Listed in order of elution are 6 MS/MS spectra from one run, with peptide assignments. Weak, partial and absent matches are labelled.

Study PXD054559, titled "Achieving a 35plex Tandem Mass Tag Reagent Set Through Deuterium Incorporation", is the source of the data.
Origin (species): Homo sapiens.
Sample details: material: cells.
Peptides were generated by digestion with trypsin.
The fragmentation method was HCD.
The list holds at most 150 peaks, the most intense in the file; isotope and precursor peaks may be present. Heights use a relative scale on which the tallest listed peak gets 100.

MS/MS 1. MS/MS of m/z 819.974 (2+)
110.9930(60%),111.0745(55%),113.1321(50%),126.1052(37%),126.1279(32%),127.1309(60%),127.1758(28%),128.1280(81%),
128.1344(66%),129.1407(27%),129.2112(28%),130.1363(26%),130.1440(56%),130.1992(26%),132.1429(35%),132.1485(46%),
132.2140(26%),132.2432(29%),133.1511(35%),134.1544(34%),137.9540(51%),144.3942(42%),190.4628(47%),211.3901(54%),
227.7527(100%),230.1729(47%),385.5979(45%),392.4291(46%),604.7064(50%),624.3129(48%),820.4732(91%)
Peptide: no reliable match
Observed mass: 1637.933 Da

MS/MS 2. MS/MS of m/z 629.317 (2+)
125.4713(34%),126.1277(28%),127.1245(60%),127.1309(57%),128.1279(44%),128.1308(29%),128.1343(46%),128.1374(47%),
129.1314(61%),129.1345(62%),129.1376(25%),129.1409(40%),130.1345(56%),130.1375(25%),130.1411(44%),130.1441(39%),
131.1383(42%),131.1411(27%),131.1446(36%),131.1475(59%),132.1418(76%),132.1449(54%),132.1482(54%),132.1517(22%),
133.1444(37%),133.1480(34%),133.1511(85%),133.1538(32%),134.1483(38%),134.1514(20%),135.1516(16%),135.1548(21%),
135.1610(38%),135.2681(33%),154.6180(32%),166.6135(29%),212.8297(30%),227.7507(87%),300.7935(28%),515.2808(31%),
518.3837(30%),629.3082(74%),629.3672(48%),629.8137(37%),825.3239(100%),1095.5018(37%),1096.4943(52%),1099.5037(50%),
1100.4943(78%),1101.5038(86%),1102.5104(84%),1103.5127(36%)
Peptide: no confident match
Observed mass: 1256.619 Da

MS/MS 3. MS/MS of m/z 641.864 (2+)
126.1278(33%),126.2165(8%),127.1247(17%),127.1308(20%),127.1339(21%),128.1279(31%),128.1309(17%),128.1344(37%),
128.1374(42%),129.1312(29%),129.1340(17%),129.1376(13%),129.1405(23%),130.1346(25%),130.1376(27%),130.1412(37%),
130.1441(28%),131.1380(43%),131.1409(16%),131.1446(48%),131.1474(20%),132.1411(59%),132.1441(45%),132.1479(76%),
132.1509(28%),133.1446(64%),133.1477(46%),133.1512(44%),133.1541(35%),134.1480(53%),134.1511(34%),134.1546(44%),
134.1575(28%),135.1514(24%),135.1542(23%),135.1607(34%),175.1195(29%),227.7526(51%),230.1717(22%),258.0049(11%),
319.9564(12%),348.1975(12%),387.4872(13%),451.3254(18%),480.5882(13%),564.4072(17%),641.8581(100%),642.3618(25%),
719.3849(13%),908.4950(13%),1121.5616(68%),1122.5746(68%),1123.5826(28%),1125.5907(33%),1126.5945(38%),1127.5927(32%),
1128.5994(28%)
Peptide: no peptide assigned
Observed mass: 1281.713 Da

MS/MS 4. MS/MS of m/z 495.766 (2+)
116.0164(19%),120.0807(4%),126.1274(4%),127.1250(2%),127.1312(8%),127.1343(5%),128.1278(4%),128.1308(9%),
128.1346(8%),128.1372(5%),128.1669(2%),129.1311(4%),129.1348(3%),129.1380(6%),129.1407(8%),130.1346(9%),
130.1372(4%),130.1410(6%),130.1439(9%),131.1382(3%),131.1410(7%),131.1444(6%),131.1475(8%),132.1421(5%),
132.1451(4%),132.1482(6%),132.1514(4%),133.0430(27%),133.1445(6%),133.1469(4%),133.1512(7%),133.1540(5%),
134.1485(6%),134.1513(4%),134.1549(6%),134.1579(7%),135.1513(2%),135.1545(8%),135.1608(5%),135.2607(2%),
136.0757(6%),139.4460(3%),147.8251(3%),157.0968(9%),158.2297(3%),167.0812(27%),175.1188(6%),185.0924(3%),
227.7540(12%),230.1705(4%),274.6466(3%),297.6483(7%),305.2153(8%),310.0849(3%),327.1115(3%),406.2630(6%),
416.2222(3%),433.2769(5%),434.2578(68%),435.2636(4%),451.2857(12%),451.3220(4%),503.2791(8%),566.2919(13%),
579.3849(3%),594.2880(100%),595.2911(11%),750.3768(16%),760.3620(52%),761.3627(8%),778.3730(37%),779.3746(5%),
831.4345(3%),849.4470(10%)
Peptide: no peptide assigned
Observed mass: 989.517 Da

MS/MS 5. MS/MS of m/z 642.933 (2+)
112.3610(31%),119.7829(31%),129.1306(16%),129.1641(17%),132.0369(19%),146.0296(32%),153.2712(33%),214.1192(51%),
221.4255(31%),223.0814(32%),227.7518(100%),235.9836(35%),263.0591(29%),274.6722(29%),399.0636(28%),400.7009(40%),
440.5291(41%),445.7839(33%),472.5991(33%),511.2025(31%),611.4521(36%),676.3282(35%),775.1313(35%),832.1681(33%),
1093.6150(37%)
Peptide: unassigned
Observed mass: 1283.851 Da

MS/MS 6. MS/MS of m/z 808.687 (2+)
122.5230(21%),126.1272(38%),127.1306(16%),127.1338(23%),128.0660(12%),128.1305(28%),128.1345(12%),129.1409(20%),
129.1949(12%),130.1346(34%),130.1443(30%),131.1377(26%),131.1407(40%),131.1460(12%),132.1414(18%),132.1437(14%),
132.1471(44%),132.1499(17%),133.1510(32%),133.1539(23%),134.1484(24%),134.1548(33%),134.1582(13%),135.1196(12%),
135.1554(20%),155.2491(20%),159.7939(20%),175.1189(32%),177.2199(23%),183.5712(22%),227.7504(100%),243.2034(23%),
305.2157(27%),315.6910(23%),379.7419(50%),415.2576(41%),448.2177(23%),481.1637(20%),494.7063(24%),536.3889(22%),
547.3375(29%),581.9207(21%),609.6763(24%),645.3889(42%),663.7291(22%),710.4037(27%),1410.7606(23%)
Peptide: unidentified
Observed mass: 1615.359 Da